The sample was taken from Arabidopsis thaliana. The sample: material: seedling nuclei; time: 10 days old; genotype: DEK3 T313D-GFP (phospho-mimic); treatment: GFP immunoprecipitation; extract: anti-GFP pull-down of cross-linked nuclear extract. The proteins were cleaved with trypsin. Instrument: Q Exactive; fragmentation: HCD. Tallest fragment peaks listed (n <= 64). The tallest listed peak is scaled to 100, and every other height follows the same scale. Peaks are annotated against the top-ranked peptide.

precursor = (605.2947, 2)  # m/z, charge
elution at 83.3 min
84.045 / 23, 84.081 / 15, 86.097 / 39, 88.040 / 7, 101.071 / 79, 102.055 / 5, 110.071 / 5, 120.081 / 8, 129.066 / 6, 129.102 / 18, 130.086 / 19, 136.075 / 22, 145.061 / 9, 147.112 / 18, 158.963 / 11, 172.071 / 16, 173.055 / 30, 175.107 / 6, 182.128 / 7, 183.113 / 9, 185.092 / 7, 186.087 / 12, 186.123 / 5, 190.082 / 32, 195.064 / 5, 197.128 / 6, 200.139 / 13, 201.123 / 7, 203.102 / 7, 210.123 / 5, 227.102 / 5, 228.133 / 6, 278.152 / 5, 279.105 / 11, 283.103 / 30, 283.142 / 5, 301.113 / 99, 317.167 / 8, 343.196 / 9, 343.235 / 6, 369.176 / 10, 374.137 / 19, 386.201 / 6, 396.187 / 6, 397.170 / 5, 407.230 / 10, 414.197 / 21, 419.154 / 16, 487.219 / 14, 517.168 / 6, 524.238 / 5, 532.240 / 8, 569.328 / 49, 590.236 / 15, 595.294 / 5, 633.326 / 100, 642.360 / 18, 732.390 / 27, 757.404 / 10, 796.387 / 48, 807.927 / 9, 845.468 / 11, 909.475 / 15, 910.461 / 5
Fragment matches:
  147.11 y1 +K
  407.23 y3 +M[+15.9949]I
  633.33 y5 +PE
  317.17 y5++
  796.39 y6 +Y
  909.48 y7 +L
  173.06 b2 +DG
  301.11 b3 +Q
  414.20 b4 +L
  129.10 y1-H2O
  130.09 y1-NH3
  343.24 y3-CH4SO
  569.33 y5-CH4SO
  732.39 y6-CH4SO
  283.10 b3-H2O
  396.19 b4-H2O
  397.17 b4-NH3
  88.04 a1
  145.06 a2
  386.20 a4
  186.09 int. GQ
  227.10 int. PE
  374.14 int. PEM[+15.9949]
  487.22 int. PEM[+15.9949]I
  84.05 Imm-E-H2O
  84.08 Imm-K-NH3
  86.10 Imm-L/I
  101.07 Imm-Q
  102.06 Imm-E
  136.08 Imm-Y
Assignment: DGQLYPEM[+15.9949]IK (prob. 0.99)
Molecular formula: C53H84N12O18S | Precursor error: +0.1 ppm | Intensity explained: 71% | Cleavages seen: 6 of 9 | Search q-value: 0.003 | Precursor neutral mass: 1208.575 Da | Order not fixed by the main ion series: D1-G2, P6-E7, M8-I9